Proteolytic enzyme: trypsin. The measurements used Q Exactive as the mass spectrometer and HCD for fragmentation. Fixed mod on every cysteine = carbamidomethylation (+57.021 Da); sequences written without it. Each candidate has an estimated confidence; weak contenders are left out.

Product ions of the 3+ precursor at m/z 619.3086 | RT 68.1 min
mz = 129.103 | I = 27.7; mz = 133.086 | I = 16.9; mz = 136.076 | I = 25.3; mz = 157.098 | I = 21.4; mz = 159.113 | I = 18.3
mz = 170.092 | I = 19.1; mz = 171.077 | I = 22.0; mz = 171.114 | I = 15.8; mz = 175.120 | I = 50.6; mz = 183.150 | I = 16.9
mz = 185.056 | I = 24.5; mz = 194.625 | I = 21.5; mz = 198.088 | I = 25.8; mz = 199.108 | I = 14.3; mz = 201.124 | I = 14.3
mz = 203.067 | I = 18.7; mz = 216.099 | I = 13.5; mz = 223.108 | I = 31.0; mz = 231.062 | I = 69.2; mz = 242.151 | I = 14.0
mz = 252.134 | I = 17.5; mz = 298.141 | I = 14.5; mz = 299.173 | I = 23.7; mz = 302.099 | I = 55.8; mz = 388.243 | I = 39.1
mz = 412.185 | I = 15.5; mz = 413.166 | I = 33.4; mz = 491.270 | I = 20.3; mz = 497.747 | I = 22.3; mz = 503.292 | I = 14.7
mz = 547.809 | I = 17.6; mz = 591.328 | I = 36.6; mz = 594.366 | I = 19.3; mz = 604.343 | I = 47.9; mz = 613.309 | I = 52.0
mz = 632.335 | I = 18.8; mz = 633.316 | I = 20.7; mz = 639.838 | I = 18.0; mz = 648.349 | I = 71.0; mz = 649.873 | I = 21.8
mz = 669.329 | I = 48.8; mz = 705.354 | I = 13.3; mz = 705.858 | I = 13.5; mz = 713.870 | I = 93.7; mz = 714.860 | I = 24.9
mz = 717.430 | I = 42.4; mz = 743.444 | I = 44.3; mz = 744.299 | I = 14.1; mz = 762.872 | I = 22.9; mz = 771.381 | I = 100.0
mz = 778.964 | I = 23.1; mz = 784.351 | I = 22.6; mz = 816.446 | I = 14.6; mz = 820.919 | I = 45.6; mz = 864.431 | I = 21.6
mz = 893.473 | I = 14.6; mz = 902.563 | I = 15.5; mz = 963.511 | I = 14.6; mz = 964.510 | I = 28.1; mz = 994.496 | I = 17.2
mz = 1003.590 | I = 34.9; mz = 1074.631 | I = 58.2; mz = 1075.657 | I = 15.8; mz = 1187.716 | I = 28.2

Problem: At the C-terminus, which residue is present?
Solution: Arginine, written R.

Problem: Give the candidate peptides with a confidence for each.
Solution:
1. QSVDMNSIAFLFDGRR, probability 0.99

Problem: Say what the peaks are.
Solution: 175.120 [y1]; 194.625 [y3^2+]; 198.088 [b2-H2O]; 201.124 [int SI]; 216.099 [b2]; 298.141 [b3-NH3]; 388.243 [y3]; 412.185 [b4-H2O]; 413.166 [b4-NH3]; 491.270 [y8^2+]; 547.809 [y9^2+]; 591.328 [y10^2+]; 613.309 [precursor-H2O^3+]; 632.335 [y5-H2O]; 633.316 [y5-NH3]; 639.838 [y11-NH3^2+]; 648.349 [y11^2+]; 705.354 [y12-NH3^2+]; 705.858 [y12-NH3^2+ isotope]; 713.870 [y12^2+]; 744.299 [b7-H2O]; 762.872 [y13-NH3^2+]; 771.381 [y13^2+]; 820.919 [y14^2+]; 864.431 [y15^2+]; 893.473 [y7-NH3]; 963.511 [y8-H2O]; 964.510 [y8-NH3]

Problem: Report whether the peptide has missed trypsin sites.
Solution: 1; cleavage was missed after R15.

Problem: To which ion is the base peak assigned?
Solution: m/z 771.381 is labelled y13^2+, which refers to the last 13 residues (DMNSIAFLFDGRR), charge 2+.

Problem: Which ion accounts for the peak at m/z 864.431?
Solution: The peak at m/z 864.431 is assigned to y15^2+, which represents the last 15 residues (SVDMNSIAFLFDGRR), charge 2+.